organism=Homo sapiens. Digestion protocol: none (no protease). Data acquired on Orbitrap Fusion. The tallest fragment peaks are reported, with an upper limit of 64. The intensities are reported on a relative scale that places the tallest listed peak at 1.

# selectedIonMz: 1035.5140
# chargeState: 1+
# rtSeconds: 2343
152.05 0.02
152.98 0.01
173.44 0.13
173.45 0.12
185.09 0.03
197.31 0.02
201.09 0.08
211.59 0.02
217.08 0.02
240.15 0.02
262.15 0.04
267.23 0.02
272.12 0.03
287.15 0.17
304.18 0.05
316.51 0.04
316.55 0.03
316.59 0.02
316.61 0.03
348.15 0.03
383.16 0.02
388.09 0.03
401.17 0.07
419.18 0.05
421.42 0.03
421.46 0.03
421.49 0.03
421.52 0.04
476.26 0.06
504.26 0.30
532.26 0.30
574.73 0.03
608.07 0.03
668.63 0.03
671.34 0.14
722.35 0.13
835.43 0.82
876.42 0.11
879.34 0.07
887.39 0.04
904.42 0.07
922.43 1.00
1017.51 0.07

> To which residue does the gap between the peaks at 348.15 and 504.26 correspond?
Difference 156.11, in line with arginine (R) (residue mass 156.10).

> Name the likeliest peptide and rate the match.
AEFRPSSEI, probability 0.95

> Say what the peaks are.
- 185.09: PS internal
- 201.09: b2+
- 217.08: SE internal
- 272.12: PSS internal
- 304.18: FR internal
- 348.15: b3+
- 401.17: PSSE internal
- 476.26: a4+
- 504.26: b4+
- 532.26: y5+
- 671.34: y6-NH3+
- 835.43: y7+
- 876.42: a8+
- 887.39: b8-NH3+
- 904.42: b8+
- 1017.51: p-H2O+

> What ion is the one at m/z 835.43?
Identity of m/z 835.43: y7+ - the last 7 residues (FRPSSEI), charge 1+.

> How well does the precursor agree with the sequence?
Calculated m/z 1035.5106 implies an error of +3.3 ppm.

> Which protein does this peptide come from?
Pleckstrin homology domain-containing family G member 3 (PLEKHG3, A1L390), residues 806 to 814.